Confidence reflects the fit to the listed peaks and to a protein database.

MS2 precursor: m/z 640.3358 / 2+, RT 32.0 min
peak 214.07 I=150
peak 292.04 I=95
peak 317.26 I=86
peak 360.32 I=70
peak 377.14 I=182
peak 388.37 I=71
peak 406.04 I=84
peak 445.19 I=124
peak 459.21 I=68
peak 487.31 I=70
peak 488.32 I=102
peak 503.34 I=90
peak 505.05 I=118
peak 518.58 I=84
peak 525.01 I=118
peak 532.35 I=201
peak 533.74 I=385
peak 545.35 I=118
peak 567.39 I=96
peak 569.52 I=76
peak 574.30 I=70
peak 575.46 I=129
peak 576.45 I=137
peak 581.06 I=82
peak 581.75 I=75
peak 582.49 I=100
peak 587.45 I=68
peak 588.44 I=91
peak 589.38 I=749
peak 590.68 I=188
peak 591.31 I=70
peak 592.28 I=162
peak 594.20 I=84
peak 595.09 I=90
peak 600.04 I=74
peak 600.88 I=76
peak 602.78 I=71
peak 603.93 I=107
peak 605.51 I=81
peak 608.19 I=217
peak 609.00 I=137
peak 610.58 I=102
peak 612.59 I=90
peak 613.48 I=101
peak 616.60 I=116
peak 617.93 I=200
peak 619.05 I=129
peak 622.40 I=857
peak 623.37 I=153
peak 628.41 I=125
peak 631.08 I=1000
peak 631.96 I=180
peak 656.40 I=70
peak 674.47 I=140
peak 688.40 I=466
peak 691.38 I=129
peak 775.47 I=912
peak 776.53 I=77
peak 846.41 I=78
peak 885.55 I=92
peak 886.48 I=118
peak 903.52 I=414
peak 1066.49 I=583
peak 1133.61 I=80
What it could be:
- VNYQSVGSGAGIK 0.99
Calculated mass: 1278.6568 Da | Backbone bonds with an ion: 9 of 12 | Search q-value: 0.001 | Order not shown by the fragments: V1-N2, G9-A10, G11-I12
Annotated peaks:
* 214.07 = b(2)+
* 317.26 = y(3)+
* 360.32 = b(3)-NH3+
* 377.14 = b(3)+
* 445.19 = y(5)+
* 487.31 = b(4)-H2O+
* 488.32 = b(4)-NH3+
* 532.35 = y(6)+
* 533.74 = y(11)++
* 574.30 = b(5)-H2O+
* 589.38 = y(7)+
* 592.28 = b(5)+
* 631.08 = precursor-H2O++
* 688.40 = y(8)+
* 691.38 = b(6)+
* 775.47 = y(9)+
* 776.53 = y(9)+ isotope
* 886.48 = y(10)-NH3+
* 903.52 = y(10)+
* 1066.49 = y(11)+
* 1133.61 = b(12)+

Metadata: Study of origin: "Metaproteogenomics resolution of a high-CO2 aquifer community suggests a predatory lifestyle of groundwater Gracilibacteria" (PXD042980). Filter protein extraction (SDS, sonication, TCA precipitation), SDS-PAGE with ten gel slices per lane, in-gel trypsin digestion; C18 nanoLC (82 min gradient) on LTQ Orbitrap Elite, CID top 20 DDA. Experimental condition: organism: groundwater microbial community; material: filtered groundwater biomass; setting: high-CO2 cold-water geyser groundwater; extract: SDS protein extract, in-gel tryptic digest. Digestion was done with trypsin. Instrument: LTQ Orbitrap Elite (fragmentation by CID). MS2 resolution: low (0.5 m/z tolerance).